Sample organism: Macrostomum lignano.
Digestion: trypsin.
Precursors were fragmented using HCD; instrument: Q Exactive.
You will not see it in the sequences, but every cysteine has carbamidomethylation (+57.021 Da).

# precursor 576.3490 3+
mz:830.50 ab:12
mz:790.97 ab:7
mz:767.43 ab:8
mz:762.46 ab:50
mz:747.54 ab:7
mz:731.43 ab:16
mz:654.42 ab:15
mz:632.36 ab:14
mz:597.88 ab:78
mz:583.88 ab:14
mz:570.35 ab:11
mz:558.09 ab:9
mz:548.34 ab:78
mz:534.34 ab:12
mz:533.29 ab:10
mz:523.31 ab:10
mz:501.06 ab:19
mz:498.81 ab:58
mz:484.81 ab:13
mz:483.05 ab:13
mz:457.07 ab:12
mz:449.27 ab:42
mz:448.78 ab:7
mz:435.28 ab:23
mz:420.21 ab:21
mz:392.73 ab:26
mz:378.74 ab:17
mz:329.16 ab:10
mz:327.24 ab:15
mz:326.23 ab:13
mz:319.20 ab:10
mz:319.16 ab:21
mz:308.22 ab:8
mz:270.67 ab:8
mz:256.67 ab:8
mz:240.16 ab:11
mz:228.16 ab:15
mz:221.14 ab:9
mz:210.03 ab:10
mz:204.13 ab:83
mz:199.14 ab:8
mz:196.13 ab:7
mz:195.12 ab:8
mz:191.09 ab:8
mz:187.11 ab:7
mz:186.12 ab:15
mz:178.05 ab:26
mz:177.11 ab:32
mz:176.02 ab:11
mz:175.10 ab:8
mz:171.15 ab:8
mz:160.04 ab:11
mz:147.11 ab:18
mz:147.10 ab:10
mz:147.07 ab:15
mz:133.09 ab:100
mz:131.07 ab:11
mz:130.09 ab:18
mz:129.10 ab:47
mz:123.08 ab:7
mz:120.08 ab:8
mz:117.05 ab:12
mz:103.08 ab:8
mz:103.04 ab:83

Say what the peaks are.
ion	m/z
y1	147.11
y2	204.13
y3	319.16
y4	420.21
y5	533.29
y6	632.36
y7	731.43
y8	830.50
b4++	221.14
b5++	270.67
b6++	319.20
b7++	392.73
b8++	449.27
b9++	498.81
b10++	548.34
b11++	597.88
b12++	654.42
b14++	762.46
b15++	790.97
y1-H2O	129.10
y1-NH3	130.09
y2-H2O	186.12
y2-NH3	187.11
b5-NH3	523.31
b7-NH3	767.43
precursor-H2O+++	570.35
int(VV-CO)	171.15
int(VV)	199.14
imm F	120.08

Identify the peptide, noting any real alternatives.
RRAGVPFIVVVITDGK
Certainty: almost certain, 99%

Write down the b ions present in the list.
b4, b5, b6, b7, b8, b9, b10, b11, b12, b14 and b15.

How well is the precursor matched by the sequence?
The mass error is -0.1 ppm, as the calculated m/z is 576.3491.

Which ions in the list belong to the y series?
y1, y2, y3, y4, y5, y6, y7 and y8.